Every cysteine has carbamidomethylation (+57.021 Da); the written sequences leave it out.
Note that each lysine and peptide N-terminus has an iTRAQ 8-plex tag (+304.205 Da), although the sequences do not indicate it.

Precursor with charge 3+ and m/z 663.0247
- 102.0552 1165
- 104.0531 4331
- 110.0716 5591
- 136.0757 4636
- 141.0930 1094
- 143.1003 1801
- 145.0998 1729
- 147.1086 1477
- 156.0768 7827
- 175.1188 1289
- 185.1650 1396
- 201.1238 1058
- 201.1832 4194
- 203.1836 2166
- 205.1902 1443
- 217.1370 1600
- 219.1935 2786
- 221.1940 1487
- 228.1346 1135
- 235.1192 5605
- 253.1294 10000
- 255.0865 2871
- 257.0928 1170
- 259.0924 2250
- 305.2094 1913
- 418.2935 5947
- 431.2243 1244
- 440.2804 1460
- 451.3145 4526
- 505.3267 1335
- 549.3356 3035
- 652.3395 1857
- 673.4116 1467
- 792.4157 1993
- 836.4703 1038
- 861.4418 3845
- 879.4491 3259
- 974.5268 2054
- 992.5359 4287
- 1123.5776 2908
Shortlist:
1. LMNESLMLVTALNPH: 99%
Mods: only the fixed ones
Elemental formula: C80[13C]7H147N22[15N]O25S2
Calculated monoisotopic mass: 1986.0585 Da
Share of listed intensity explained: 60%
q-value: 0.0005
Protein match: Fumarate hydratase, mitochondrial (FH, P07954)
Location: 448-462
Observed mass: 1986.052 Da
Residues whose order the peaks leave open: N3-E4, L8-V9, T10-N13
Ion assignments: y1 at 156.0768; y2 at 253.1294; y6 at 652.3395; b1 at 418.2935; b2 at 549.3356; b4 at 792.4157; b5 at 879.4491; b6 at 992.5359; b7 at 1123.5776; y2-H2O at 235.1192; b5-H2O at 861.4418; b6-H2O at 974.5268; internal-SL at 201.1238; internal-LN at 228.1346; imm. E at 102.0552; imm. M at 104.0531; imm. H at 110.0716; whole tag at 305.2094

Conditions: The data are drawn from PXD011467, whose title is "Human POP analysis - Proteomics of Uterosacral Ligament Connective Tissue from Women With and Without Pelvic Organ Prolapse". The sample was sourced from Homo sapiens. The sample: material: uterosacral ligament connective tissue. Cleavage enzyme: trypsin. The peptides were measured on Q Exactive.